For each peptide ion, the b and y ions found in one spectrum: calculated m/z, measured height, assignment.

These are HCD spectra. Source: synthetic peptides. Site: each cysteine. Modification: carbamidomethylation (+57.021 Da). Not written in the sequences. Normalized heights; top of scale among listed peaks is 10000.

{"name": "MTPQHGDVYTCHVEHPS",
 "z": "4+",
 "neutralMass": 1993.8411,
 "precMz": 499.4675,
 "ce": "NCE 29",
 "peak_list": [[106.0499, 1899, "y1"], [203.1026, 9502, "y2"], [233.0954, 3000, "b2"], [340.1616, 600, "y3"], [353.1694, 600, "y6 2+"], [433.1847, 500, "y7 2+"], [469.2041, 600, "y4"], [483.7085, 800, "y8 2+"], [513.2211, 1300, "y13 3+"], [555.9073, 300, "y14 3+"], [565.2402, 700, "y9 2+"], [565.7504, 300, "b10 2+"], [568.2725, 1000, "y5"], [588.2582, 10000, "y15 3+"], [598.2559, 500, "b15 3+"], [614.7744, 600, "y10 2+"], [621.9408, 3000, "y16 3+"], [700.7986, 1300, "y12 2+"], [705.3315, 600, "y6"], [769.3281, 3501, "y13 2+"], [833.3574, 200, "y14 2+"], [865.3621, 300, "y7"], [966.4098, 300, "y8"], [1129.4731, 100, "y9"]]}

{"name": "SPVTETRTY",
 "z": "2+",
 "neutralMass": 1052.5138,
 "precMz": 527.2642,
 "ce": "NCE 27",
 "peak_list": [[182.0812, 200, "y1"], [185.0921, 2900, "b2"], [283.1288, 300, "y2"], [284.1605, 2000, "b3"], [385.2082, 700, "b4"], [385.6876, 100, "y6 2+"], [386.2034, 300, "b7 2+"], [435.2218, 400, "y7 2+"], [436.7273, 400, "b8 2+"], [439.2299, 300, "y3"], [483.7482, 4299, "y8 2+"], [514.2507, 300, "b5"], [540.2776, 2000, "y4"], [669.3203, 3000, "y5"], [770.3679, 10000, "y6"], [869.4363, 4299, "y7"], [872.4472, 200, "b8"], [966.4891, 200, "y8"]]}

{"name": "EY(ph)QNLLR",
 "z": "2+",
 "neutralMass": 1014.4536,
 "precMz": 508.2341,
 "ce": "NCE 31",
 "peak_list": [[175.1190, 7900, "y1"], [288.2030, 10000, "y2"], [373.0795, 1400, "b2"], [401.2871, 5200, "y3"], [515.3300, 8501, "y4"], [643.3886, 6001, "y5"], [728.2651, 200, "b5"], [886.4183, 1500, "y6"]]}

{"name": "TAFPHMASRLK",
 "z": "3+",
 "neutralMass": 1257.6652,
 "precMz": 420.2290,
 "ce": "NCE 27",
 "peak_list": [[147.1128, 100, "y1"], [173.0921, 2700, "b2"], [320.1605, 100, "b3"], [353.2074, 200, "y6 2+"], [421.7369, 10000, "y7 2+"], [470.2633, 9302, "y8 2+"], [503.3300, 400, "y4"], [543.7975, 5698, "y9 2+"], [554.2722, 100, "b5"], [574.3671, 2000, "y5"], [579.3160, 3799, "y10 2+"], [705.4076, 3101, "y6"], [842.4665, 1200, "y7"], [939.5193, 500, "y8"]]}

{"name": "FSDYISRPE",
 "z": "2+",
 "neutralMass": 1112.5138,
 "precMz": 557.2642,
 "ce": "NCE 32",
 "peak_list": [[148.0604, 100, "y1"], [235.1077, 2500, "b2"], [245.1132, 2400, "y2"], [350.1347, 3401, "b3"], [382.7005, 100, "y6 2+"], [401.2143, 900, "y3"], [488.2463, 8599, "y4"], [513.1980, 600, "b4"], [601.3304, 7798, "y5"], [764.3937, 6802, "y6"], [869.4152, 700, "b7"], [879.4207, 10000, "y7"], [966.4680, 6699, "b8"]]}

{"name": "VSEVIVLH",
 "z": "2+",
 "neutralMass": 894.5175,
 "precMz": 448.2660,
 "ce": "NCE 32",
 "peak_list": [[156.0768, 10000, "y1"], [187.1077, 2800, "b2"], [241.1603, 400, "y4 2+"], [269.1608, 8198, "y2"], [316.1503, 3701, "b3"], [368.2292, 4500, "y3"], [415.2187, 700, "b4"], [481.3133, 3999, "y4"], [528.3028, 2500, "b5"], [580.3817, 2900, "y5"], [709.4243, 2500, "y6"], [796.4564, 4099, "y7"]]}

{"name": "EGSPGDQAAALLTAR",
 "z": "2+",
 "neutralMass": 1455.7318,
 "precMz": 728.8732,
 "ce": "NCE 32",
 "peak_list": [[175.1190, 600, "y1"], [187.0713, 300, "b2"], [246.1561, 400, "y2"], [274.1034, 300, "b3"], [347.2037, 1300, "y3"], [460.2878, 1400, "y4"], [573.3719, 1400, "y5"], [592.3251, 10000, "y12 2+"], [635.8411, 1000, "y13 2+"], [644.4090, 2200, "y6"], [715.4461, 3899, "y7"], [786.4832, 3501, "y8"], [914.5418, 2000, "y9"], [1029.5687, 1200, "y10"], [1086.5902, 2000, "y11"], [1183.6429, 1500, "y12"]]}

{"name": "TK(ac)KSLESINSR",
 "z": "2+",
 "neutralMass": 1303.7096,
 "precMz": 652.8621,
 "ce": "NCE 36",
 "peak_list": [[175.1190, 500, "y1"], [262.1510, 300, "y2"], [272.1605, 3000, "b2"], [376.1939, 400, "y3"], [400.2554, 100, "b3"], [487.2875, 500, "b4"], [489.2780, 200, "y4"], [517.2855, 1500, "y9 2+"], [576.3100, 2600, "y5"], [602.3383, 600, "y10 2+"], [705.3526, 2200, "y6"], [818.4366, 2500, "y7"], [905.4687, 10000, "y8"], [1033.5636, 6201, "y9"]]}

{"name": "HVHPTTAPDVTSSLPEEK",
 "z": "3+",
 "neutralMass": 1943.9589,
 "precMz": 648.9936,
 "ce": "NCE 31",
 "peak_list": [[147.1128, 400, "y1"], [237.1346, 1100, "b2"], [276.1554, 1400, "y2"], [286.6506, 700, "b5 2+"], [308.1711, 100, "y5 2+"], [337.1745, 1100, "b6 2+"], [372.6930, 1899, "b7 2+"], [374.1935, 1899, "b3"], [405.1980, 200, "y3"], [421.2194, 300, "b8 2+"], [445.7269, 200, "y8 2+"], [478.7329, 6201, "b9 2+"], [502.2508, 10000, "y4"], [528.2671, 1600, "b10 2+"], [572.2939, 500, "b5"], [578.7909, 800, "b11 2+"], [601.3010, 2400, "y11 2+"], [615.3348, 1500, "y5"], [622.3069, 100, "b12 2+"], [636.8195, 200, "y12 2+"], [673.3416, 800, "b6"], [702.3668, 3201, "y6"], [744.3787, 5498, "b7"], [789.3989, 6201, "y7"], [890.4465, 7100, "y8"], [956.4584, 3601, "b9"], [989.5150, 1600, "y9"], [1055.5269, 1300, "b10"], [1104.5419, 1400, "y10"], [1201.5947, 2400, "y11"], [1373.6794, 100, "y13"]]}

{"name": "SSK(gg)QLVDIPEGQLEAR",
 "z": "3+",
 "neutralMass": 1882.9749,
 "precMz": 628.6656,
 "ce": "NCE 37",
 "peak_list": [[175.0713, 300, "b2"], [175.1190, 1600, "y1"], [246.1561, 3501, "y2"], [329.6796, 100, "b5 2+"], [375.1987, 1200, "y3"], [417.2092, 1300, "b3"], [436.7272, 100, "b7 2+"], [450.2327, 3999, "y8 2+"], [488.2827, 1700, "y4"], [545.2678, 1000, "b4"], [564.2882, 100, "y10 2+"], [616.3413, 700, "y5"], [658.3519, 1600, "b5"], [673.3628, 7798, "y6"], [757.4203, 600, "b6"], [802.4053, 5000, "y7"], [855.4388, 200, "b15 2+"], [872.4472, 1200, "b7"], [899.4581, 10000, "y8"], [985.5313, 200, "b8"], [1012.5422, 400, "y9"], [1127.5691, 500, "y10"]]}

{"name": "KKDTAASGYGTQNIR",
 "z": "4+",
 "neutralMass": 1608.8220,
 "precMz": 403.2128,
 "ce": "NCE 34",
 "peak_list": [[129.1022, 1400, "b2 2+"], [175.1190, 6699, "y1"], [257.1972, 500, "b2"], [265.6559, 300, "y4 2+"], [272.6581, 300, "b5 2+"], [288.2030, 3701, "y2"], [316.1797, 200, "y5 2+"], [327.1663, 1899, "b10 3+"], [344.6905, 200, "y6 2+"], [380.2034, 800, "b8 2+"], [402.2459, 10000, "y3"], [461.7351, 300, "b9 2+"], [473.2718, 300, "b4"], [490.2458, 100, "b10 2+"], [530.3045, 7798, "y4"], [544.3090, 1100, "b5"], [615.3461, 900, "b6"], [631.3522, 1100, "y5"], [688.3737, 1600, "y6"], [702.3781, 300, "b7"], [759.3995, 2300, "b8"], [851.4370, 100, "y7"], [908.4584, 300, "y8"], [922.4629, 200, "b9"], [979.4843, 300, "b10"]]}